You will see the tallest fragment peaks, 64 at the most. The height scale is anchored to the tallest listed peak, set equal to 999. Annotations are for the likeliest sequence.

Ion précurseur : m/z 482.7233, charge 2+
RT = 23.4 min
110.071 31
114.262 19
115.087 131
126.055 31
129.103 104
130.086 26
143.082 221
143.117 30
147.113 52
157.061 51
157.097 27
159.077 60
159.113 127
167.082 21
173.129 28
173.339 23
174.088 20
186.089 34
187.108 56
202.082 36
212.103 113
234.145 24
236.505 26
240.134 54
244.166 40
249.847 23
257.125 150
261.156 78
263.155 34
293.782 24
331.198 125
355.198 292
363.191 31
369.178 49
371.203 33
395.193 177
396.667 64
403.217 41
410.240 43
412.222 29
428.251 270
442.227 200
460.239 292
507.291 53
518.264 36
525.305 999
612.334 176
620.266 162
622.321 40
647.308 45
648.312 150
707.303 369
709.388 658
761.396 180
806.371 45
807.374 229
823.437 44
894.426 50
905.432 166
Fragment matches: y(1)+ 147.113 | y(3)+ 363.191 | y(4)+ 460.239 | y(5)+ 620.266 | y(6)+ 707.303 | y(7)+ 806.371 | b(2)+ 159.077 | y(1)-H2O+ 129.103 | y(1)-NH3+ 130.086 | y(4)-H2O+ 442.227 | b(3)-H2O+ 240.134
First choice: ASVSC[+57.0215]PTDK
Est. probability: 0.99
Runners-up: none found
PTMs: carbamidomethylation on C5 | Formula: C38H65N11O16S | Species: Drosophila melanogaster | Measured neutral mass: 963.432 Da | Order taken from the database: A1-S2, T7-D8
Likely co-fragmented peptide: AANPSPPPSK (2+, m/z 483.26): b(2)+ 143.082 | y(2)+ 234.145 | b(3)+ 257.125 | y(3)+ 331.198 | y(4)+ 428.251 | y(5)+ 525.305 | y(6)+ 612.334 | y(7)+ 709.388

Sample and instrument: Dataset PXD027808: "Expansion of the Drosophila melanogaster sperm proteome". The biological material was derived from Drosophila melanogaster. Sample details: strain: w1118; material: sperm from seminal vesicles; time: 7 days old; medium: cornmeal medium. Digestion: trypsin. Source instrument: Q Exactive.